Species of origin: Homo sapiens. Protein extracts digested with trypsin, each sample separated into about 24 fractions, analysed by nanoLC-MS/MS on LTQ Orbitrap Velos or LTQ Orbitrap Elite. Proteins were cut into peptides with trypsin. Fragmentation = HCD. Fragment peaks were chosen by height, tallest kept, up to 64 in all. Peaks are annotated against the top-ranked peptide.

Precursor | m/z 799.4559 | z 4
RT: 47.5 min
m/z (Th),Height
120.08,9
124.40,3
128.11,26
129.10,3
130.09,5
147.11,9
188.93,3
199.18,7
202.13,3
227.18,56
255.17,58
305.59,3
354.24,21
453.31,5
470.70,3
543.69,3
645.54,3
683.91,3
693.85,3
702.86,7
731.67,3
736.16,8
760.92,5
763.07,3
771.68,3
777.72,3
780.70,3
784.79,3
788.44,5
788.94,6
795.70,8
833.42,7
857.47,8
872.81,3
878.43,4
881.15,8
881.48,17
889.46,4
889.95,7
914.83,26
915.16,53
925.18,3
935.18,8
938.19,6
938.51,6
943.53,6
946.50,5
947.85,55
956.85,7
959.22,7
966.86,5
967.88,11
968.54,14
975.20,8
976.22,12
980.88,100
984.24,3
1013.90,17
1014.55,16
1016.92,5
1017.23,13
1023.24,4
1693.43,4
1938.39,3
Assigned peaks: imm(F) 120.08; a1 128.11; y1-18 129.10; y1-17 130.09; y1 147.11; a2 227.18; b2 255.17; b3 354.24; b4 453.31; y22^3 857.47; y23^3 881.15; y23^3 M+1 881.48; y24^3 914.83; y24^3 M+1 915.16; y25^3 947.85; b26^3 967.88; y26^3 980.88; y27^3 1013.90
Likeliest peptide: (ac)-IVVVTAGVRQQEGESRLNLVQRNVNVFK
Probability: 0.90
Lower-ranked matches: -
Modifications: acetylation on the N-terminus; Theoretical neutral mass: 3193.7684 Da; Mass error: +8.2 ppm; Share of listed intensity explained: 66%; Cleavages seen: 8 of 27; Protein: L-lactate dehydrogenase B chain (LDHB, P07195); Position in protein: 92-119; Species: Homo sapiens; Residues whose order the peaks leave open: G7-V26